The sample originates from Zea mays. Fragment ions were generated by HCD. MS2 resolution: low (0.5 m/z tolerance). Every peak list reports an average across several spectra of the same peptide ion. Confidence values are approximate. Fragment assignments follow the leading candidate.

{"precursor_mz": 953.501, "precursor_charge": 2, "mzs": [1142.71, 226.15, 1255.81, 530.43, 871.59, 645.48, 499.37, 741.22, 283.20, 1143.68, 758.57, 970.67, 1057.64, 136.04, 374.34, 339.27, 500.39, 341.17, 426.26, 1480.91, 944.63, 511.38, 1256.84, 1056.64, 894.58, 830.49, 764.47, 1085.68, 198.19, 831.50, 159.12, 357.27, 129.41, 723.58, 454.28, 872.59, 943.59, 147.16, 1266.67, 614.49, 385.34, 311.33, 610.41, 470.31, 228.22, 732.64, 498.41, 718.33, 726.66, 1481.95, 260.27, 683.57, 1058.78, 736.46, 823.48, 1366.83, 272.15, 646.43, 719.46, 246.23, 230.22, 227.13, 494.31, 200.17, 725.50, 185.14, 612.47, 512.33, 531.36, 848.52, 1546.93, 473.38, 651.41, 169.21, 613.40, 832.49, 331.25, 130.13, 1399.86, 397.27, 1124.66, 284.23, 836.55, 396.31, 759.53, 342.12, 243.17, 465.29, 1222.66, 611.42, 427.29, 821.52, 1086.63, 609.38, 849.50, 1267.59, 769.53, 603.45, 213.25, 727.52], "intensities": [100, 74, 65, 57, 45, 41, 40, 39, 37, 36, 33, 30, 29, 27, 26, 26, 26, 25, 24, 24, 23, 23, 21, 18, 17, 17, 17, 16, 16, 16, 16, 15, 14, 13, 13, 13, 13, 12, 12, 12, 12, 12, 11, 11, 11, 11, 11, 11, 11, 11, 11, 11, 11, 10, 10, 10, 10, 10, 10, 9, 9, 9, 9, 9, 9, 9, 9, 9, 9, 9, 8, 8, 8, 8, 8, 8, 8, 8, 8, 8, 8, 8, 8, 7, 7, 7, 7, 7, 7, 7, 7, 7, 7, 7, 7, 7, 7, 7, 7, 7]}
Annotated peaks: 147.16: y1 +K, 260.27: y2 +L, 374.34: y3 +N, 473.38: y4 +V, 530.43: y5 +G, 645.48: y6 +D, 758.57: y7 +I, 871.59: y8 +L, 970.67: y9 +V, 1085.68: y10 +D, 1142.71: y11 +G, 1255.81: y12 +L, 1480.91: y14 +PQ, 741.22: y14^2+, 311.33: b2 +FY, 426.26: b3 +D, 651.41: b5 +PQ, 764.47: b6 +L, 821.52: b7 +G, 130.13: y1-NH3, 243.17: y2-NH3, 357.27: y3-NH3, 1124.66: y11-H2O, 1366.83: y13-NH3, 283.20: a2, 736.46: a6, 944.63: p-H2O^2+, 136.04: imm(Y), 427.29: b3 iso1, 531.36: y5 iso1, 646.43: y6 iso1, 759.53: y7 iso1, 872.59: y8 iso1, 1086.63: y10 iso1, 1143.68: y11 iso1, 1256.84: y12 iso1, 1481.95: y14 iso1
Interpretation: FYDPQLGDVLIDGVNLK 99%
Calculated monoisotopic mass: 1904.9884 Da; Explained intensity: 51%; Bonds covered: 14 of 16